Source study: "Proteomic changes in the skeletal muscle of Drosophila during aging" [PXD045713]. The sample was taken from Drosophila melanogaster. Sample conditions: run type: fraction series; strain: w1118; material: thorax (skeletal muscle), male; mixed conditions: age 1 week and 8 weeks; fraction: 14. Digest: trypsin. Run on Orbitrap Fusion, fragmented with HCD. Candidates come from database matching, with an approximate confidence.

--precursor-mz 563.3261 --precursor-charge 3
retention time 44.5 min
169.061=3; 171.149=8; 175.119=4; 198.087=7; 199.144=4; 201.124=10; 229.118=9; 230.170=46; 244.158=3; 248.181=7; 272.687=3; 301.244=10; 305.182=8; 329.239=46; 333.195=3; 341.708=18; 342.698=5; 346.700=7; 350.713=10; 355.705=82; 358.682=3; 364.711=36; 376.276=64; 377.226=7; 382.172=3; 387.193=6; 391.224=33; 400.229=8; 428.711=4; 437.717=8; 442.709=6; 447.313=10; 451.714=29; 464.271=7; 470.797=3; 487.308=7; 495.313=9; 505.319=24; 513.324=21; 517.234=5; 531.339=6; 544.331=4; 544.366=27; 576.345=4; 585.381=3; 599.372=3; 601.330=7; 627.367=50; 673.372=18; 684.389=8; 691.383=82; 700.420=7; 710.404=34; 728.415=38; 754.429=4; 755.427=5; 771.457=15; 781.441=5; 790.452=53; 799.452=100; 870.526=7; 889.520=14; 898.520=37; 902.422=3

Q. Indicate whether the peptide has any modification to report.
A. Yes, a TMT 6/10/11-plex tag on the N-terminus and a TMT 6/10/11-plex tag on K12.

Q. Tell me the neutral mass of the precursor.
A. Applying (m/z − 1.00728) × 3 yields 1686.956 Da.

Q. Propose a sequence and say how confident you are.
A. [+229.1629]-VPSNTAVVEGEK[+229.1629]
Reliability: almost certain, 99%

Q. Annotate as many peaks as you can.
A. b6 at 799.452, y4 at 691.383, y1 at 376.276, y5 at 790.452, b4 at 627.367, tag ion at 230.170, b1 at 329.239, b5 at 728.415, b7 at 898.520, b5-H2O at 710.404, y2 at 505.319, b3 at 513.324, y4-H2O at 673.372, a6 at 771.457, y6 at 889.520, a1 at 301.244, int. VE-CO at 201.124, int. VE at 229.118, b3-H2O at 495.313, int. VV-CO at 171.149, a5 at 700.420, a7 at 870.526, y2-H2O at 487.308, b6-H2O at 781.441, int. VV at 199.144, y3-H2O at 544.331, y2-H2O^2 at 244.158, a4 at 599.372

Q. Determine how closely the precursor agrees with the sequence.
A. Computed m/z 563.3259, giving +0.4 ppm error.

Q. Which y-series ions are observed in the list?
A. y1, y2, y4, y5 and y6.

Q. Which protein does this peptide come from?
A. Basigin, isoform G (Bsg, Q7KTJ7), residues 499 to 510.

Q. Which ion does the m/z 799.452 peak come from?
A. Assignment for m/z 799.452: b6, i.e. the first 6 residues (VPSNTA), charge 1+.